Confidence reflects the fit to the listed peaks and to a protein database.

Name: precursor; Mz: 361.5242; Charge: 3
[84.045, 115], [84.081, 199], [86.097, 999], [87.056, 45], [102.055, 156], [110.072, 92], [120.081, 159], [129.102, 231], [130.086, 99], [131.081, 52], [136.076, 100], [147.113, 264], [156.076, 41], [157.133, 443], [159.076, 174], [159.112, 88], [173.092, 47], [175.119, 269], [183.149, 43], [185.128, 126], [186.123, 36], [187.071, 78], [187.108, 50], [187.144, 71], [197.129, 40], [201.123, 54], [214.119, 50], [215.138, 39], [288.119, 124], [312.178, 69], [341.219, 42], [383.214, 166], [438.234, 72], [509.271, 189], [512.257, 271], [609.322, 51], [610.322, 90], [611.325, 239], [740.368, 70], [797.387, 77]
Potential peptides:
1. ALTGEVEAHR - 0.99
Modified residues: none; Theoretical neutral mass: 1081.5516 Da; Precursor mass error: -0.8 ppm; Intensity explained: 65%; Protein: Spectrin beta chain (Sptbn4, Q8VIE5); Residues: 813-822; Residues the ladder does not order: A1-L2
Fragment matches:
* 86.10 = Imm-L/I
* 157.13 = a2+
* 512.26 = y4+
* 175.12 = y1+
* 611.33 = y5+
* 159.08 = internal TG
* 383.21 = y3+
* 102.06 = Imm-E
* 185.13 = b2+
* 288.12 = internal TGE
* 84.05 = Imm-E-H2O
* 110.07 = Imm-H
* 187.07 = internal GE
* 797.39 = y7+
* 187.14 = internal LT-CO
* 740.37 = y6+
* 312.18 = y2+
* 131.08 = internal TG-CO
* 197.13 = internal LT-H2O
* 215.14 = internal LT

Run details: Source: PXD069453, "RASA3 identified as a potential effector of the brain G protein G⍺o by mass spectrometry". The specimen is from Mus musculus. Conditions of this sample: material: whole brain lysate immunoprecipitate; treatment: anti-Gαo IP, GTPγS; dose: 100 µM nucleotide; extract: gel plug in-gel tryptic digest. Enzyme used for proteolysis: trypsin. Instrument: Q Exactive Plus, HCD.